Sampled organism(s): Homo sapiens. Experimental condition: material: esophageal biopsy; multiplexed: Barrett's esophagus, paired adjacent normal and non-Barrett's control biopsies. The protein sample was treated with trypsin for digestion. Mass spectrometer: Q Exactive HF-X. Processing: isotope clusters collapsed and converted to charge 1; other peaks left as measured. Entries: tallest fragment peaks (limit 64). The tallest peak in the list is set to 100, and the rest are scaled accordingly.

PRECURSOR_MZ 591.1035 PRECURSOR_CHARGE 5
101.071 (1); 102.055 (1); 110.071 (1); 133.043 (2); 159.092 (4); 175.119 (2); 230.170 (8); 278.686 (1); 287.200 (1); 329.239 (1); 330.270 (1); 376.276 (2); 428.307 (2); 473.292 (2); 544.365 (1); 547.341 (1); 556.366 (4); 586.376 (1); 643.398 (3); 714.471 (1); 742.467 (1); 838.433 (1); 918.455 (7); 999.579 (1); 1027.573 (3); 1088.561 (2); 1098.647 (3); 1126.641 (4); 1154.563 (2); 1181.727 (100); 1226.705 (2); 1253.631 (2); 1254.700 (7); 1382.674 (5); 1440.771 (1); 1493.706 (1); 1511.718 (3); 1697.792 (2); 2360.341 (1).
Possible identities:
1. (tmt)-EIRPNSTVQWEEVC(cam)RPWVSGHR (0.90)
Modifications: a TMT 6/10/11-plex tag on the N-terminus and carbamidomethylation on C14 | Chemical formula: C126[13C]4H200N39[15N]O37S | Explained intensity: 30% | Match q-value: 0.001 | Organism: Homo sapiens | Order taken from the database: E1-T7, C14-R15, P16-H21
Annotated peaks: 230.170 -> cleaved tag, 1254.700 -> b9, 1382.674 -> y11, 159.092 -> imm. W, 1126.641 -> b8, 1027.573 -> b7, 1098.647 -> a8, 1511.718 -> y12, 175.119 -> y1, 1226.705 -> a9, 1697.792 -> y13, 1253.631 -> y10, 1154.563 -> y9, 133.043 -> imm. C(cam), 110.071 -> imm. H, 838.433 -> y7, 999.579 -> a7, 1493.706 -> y12-H2O, 1440.771 -> b10, 101.071 -> imm. Q, 102.055 -> imm. E